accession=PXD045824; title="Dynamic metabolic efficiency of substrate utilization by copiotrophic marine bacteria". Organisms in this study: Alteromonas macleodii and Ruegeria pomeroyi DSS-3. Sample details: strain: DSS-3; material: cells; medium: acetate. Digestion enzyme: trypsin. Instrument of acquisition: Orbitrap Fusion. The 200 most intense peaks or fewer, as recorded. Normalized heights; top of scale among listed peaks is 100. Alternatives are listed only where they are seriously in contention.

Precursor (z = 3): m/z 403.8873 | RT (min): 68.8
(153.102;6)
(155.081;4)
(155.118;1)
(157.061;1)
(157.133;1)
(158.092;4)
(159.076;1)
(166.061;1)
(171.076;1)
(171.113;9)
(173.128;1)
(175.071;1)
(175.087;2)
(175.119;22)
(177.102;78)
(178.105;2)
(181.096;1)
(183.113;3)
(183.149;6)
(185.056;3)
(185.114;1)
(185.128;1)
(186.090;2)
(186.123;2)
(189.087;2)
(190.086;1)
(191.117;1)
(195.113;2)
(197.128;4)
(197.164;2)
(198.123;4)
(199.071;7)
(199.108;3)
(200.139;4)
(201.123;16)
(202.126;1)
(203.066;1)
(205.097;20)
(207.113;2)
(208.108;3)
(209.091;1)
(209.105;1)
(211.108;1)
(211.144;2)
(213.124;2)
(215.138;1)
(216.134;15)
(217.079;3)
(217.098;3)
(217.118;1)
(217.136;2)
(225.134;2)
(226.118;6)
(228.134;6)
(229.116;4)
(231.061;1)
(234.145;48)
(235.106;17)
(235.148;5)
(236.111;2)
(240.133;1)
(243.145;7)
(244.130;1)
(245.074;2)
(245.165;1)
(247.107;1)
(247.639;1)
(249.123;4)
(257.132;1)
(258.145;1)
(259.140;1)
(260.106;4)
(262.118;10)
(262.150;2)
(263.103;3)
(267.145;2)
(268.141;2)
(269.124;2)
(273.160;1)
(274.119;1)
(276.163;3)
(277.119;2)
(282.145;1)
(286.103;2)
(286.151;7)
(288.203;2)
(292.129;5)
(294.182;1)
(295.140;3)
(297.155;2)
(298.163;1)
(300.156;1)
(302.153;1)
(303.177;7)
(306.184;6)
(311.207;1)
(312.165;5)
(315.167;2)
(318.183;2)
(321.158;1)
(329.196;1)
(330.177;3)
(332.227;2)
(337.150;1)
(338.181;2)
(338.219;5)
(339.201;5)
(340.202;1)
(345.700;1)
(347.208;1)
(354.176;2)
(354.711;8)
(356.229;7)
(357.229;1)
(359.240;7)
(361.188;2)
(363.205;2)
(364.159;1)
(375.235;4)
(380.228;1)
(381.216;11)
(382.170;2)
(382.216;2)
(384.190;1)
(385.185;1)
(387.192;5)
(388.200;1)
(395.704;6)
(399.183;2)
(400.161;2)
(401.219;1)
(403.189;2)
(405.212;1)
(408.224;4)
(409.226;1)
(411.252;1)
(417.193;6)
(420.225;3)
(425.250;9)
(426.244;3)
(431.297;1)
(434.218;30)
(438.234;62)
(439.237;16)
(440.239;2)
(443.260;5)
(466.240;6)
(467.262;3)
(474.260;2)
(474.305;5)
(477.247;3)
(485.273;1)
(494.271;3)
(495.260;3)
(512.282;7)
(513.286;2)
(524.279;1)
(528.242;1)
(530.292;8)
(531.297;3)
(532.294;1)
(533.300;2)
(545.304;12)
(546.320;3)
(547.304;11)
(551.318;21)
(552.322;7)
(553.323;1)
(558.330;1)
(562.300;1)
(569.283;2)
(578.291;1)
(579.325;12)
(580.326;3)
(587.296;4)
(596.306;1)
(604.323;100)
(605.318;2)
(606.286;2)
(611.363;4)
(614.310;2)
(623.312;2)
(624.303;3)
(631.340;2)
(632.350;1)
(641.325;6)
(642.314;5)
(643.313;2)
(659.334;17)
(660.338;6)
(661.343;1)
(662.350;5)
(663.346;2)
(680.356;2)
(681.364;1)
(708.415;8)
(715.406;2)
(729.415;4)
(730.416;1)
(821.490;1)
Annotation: 234.145 y2, 381.216 y3, 438.234 y4, 551.318 y5, 276.163 y5^2+, 680.356 y6, 361.188 y10^3+, 243.145 b2, 356.229 b3, 443.260 b4, 530.292 b5, 659.334 b6, 216.134 y2-H2O, 217.118 y2-NH3, 363.205 y3-H2O, 420.225 y4-H2O, 211.108 y4-NH3^2+, 662.350 y6-H2O, 225.134 b2-H2O, 226.118 b2-NH3, 338.219 b3-H2O, 339.201 b3-NH3, 425.250 b4-H2O, 512.282 b5-H2O, 641.325 b6-H2O, 642.314 b6-NH3, 631.340 a6, 274.119 int GFS-H2O, 282.145 int ELG-H2O, 292.129 int GFS, 297.155 int NLS-H2O, 300.156 int ELG, 315.167 int NLS, 318.183 int LGF, 405.212 int LGFS, 235.148 y2 isotope, 340.202 b3-NH3 isotope, 357.229 b3 isotope, 382.216 y3 isotope, 439.237 y4 isotope, 440.239 y4 2nd isotope, 513.286 b5-H2O isotope, 531.297 b5 isotope, 552.322 y5 isotope, 553.323 y5 2nd isotope, 643.313 b6-NH3 isotope, 660.338 b6 isotope, 661.343 b6 2nd isotope, 681.364 y6 isotope
Putative IDs: {"KNLSSELGFSK": "99%"}
Precursor mass error: -0.0 ppm
Intensity explained: 33%
Cleavages seen: 9 of 10
Protein: Adenylyl-sulfate kinase (sat, Q5LV02)
Protein positions: 435-445
Stretches of unproven order: S10-K11